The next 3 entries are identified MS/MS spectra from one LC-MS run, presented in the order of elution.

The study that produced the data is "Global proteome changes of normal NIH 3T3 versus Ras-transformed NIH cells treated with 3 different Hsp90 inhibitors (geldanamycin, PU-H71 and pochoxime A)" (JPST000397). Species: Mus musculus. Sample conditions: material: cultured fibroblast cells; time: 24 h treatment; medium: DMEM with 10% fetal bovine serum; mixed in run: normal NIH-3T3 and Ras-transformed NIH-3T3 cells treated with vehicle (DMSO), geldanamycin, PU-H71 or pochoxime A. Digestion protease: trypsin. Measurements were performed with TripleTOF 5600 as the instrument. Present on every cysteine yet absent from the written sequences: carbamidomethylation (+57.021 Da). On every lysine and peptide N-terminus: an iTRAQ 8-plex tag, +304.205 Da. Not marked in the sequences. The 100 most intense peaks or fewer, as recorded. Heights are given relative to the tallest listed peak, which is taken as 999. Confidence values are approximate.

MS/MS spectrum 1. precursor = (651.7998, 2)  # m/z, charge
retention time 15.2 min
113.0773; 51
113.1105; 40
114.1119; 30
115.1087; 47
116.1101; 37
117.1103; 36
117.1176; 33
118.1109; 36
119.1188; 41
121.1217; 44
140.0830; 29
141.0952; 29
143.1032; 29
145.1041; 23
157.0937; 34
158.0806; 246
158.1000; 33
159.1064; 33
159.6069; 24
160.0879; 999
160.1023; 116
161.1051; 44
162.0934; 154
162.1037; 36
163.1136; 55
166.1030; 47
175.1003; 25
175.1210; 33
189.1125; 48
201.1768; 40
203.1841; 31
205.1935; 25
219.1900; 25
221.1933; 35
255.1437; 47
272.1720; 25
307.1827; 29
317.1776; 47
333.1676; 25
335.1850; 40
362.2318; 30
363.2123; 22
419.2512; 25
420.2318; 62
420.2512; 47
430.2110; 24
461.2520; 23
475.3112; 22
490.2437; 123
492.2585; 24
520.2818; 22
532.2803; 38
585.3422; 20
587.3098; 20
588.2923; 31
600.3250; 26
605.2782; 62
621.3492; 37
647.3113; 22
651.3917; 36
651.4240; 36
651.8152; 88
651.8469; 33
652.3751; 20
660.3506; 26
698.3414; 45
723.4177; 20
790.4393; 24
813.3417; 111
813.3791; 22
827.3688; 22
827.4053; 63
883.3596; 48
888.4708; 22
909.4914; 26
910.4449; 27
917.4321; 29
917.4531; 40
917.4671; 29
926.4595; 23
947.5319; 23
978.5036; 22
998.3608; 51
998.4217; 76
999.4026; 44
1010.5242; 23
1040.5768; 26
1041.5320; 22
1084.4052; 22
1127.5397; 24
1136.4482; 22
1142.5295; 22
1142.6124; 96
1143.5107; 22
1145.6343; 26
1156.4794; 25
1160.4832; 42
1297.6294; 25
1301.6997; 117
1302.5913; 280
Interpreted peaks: 1302.5913 [parent], 490.2437 [y4], 813.3417 [b4], 420.2318 [b1], 605.2782 [y5], 883.3596 [y7], 115.1087 [reporter], 255.1437 [y2-17], 698.3414 [b3], 121.1217 [reporter], 119.1188 [reporter], 113.1105 [reporter], 116.1101 [reporter], 117.1103 [reporter], 118.1109 [reporter], 117.1176 [reporter], 175.1210 [y1], 114.1119 [reporter], 272.1720 [y2]
First choice: DYDDMSPR [90%]
Precursor error: -1.1 ppm | Organism: Mus musculus

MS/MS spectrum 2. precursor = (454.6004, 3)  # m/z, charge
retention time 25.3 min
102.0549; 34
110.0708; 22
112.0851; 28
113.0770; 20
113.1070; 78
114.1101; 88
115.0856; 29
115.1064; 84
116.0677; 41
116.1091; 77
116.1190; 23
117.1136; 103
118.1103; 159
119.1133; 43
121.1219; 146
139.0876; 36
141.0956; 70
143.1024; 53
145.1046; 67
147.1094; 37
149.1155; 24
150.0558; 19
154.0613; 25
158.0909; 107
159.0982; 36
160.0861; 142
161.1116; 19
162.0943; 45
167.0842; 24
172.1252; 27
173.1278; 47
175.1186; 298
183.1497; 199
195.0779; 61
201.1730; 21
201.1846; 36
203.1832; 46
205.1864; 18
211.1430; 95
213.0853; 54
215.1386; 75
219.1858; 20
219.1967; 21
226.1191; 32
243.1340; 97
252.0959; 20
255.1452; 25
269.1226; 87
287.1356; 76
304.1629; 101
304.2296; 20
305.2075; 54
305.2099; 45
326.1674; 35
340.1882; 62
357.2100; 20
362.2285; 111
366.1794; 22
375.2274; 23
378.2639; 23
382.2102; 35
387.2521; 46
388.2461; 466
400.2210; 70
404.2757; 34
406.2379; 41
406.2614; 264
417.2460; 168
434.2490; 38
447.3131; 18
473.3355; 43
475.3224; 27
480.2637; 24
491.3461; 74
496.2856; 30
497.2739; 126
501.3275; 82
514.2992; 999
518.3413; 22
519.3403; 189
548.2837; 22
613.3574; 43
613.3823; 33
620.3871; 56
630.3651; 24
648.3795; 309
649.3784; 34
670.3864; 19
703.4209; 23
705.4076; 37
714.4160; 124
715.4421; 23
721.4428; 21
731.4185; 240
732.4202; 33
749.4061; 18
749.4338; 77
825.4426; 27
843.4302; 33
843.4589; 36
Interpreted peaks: 514.2992 [y4], 648.3795 [b3], 175.1186 [y1], 406.2614 [b1], 731.4185 [b4-18], 183.1497 [int PL-28], 519.3403 [b2], 417.2460 [y3], 118.1103 [reporter], 121.1219 [reporter], 497.2739 [y4-17], 714.4160 [y6], 158.0909 [y1-17], 117.1136 [reporter], 304.1629 [y2], 243.1340 [int LE], 211.1430 [int PL], 114.1101 [reporter], 115.1064 [reporter], 501.3275 [b2-18], 113.1070 [reporter], 116.1091 [reporter], 749.4338 [b4], 287.1356 [y2-17], 215.1386 [int LE-28], 491.3461 [a2], 400.2210 [y3-17], 340.1882 [int PLE], 620.3871 [a3], 119.1133 [reporter], 843.4589 [y7], 649.3784 [b3 13C], 102.0549 [E immonium], 732.4202 [b4-18 13C], 496.2856 [y4-18], 825.4426 [y7-18], 116.1190 [reporter], 378.2639 [a1], 721.4428 [a4]
First choice: TLETVPLER [99%]
Precursor error: -5.5 ppm | Organism: Mus musculus

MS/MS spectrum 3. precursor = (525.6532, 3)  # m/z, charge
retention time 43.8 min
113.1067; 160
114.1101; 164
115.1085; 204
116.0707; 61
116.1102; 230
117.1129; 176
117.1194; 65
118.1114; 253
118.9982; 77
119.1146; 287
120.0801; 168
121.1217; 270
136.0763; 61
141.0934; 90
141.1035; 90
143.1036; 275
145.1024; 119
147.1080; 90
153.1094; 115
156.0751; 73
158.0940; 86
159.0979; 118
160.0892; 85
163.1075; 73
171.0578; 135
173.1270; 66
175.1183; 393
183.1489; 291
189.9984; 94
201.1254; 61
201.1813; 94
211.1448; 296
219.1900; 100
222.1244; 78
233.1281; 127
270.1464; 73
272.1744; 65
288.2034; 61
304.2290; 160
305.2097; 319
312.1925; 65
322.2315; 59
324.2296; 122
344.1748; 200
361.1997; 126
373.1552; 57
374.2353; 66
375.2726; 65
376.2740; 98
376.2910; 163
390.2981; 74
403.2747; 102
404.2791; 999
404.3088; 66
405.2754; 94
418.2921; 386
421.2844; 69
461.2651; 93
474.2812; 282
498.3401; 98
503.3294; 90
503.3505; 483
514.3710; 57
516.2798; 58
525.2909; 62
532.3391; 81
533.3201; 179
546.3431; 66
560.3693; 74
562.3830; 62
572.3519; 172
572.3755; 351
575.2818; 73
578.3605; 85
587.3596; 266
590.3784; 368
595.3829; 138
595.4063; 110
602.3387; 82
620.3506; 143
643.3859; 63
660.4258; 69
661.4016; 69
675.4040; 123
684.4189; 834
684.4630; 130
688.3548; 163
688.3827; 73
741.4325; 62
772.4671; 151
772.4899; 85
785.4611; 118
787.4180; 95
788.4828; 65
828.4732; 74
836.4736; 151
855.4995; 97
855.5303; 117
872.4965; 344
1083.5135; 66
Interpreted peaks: 404.2791 [b1], 684.4189 [y5], 503.3505 [b2], 175.1183 [y1], 590.3784 [b3], 572.3755 [b3-18], 872.4965 [y7], 305.2097 [whole tag], 119.1146 [reporter], 474.2812 [y3], 121.1217 [reporter], 587.3596 [y4], 118.1114 [reporter], 116.1102 [reporter], 115.1085 [reporter], 344.1748 [y2-17], 117.1129 [reporter], 114.1101 [reporter], 376.2910 [a1], 113.1067 [reporter], 361.1997 [y2], 324.2296 [int PII], 785.4611 [y6], 158.0940 [y1-17], 772.4899 [b5-18], 117.1194 [reporter], 312.1925 [int TPI], 562.3830 [a3]
First choice: VVSLSTPIIWR [99%]
Precursor error: -7.7 ppm | Organism: Mus musculus